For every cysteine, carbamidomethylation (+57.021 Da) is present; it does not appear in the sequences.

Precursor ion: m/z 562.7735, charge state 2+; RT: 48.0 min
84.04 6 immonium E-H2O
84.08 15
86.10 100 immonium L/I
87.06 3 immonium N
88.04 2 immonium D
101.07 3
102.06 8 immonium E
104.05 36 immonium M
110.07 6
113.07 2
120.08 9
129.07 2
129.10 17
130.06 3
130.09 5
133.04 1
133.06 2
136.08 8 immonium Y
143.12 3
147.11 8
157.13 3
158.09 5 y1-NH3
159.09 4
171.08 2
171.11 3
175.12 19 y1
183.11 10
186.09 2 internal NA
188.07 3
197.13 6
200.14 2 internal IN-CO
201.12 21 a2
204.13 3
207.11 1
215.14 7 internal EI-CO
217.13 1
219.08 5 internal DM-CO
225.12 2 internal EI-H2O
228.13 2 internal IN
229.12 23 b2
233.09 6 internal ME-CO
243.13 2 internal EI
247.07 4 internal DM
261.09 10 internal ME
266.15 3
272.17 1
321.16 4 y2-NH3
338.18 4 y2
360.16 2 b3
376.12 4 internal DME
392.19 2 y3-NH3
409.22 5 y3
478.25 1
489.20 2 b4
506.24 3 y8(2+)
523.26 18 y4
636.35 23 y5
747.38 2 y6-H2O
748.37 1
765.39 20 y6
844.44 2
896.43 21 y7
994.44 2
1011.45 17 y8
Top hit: LDMEINAYR
Match confidence: almost certain, 99%
Calculated mass: 1123.5332 Da | Precursor mass error: -0.7 ppm | Intensity explained: 77% | Bond coverage: 8 of 8 | Taxon: Homo sapiens | Order not shown by the fragments: none

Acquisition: The sample analysed here came from Homo sapiens. Leukocyte subsets isolated from blood by positive magnetic enrichment of CD14, CD4, CD8, CD19 and CD56; quantitative proteome analysis by LC-MS/MS on a Q Exactive. Sample details: clinical group: rheumatoid arthritis; material: CD19+ B cells; treatment: tocilizumab; time: 4 months; method: LC-MS/MS Q Exactive. Ions fragmented via HCD.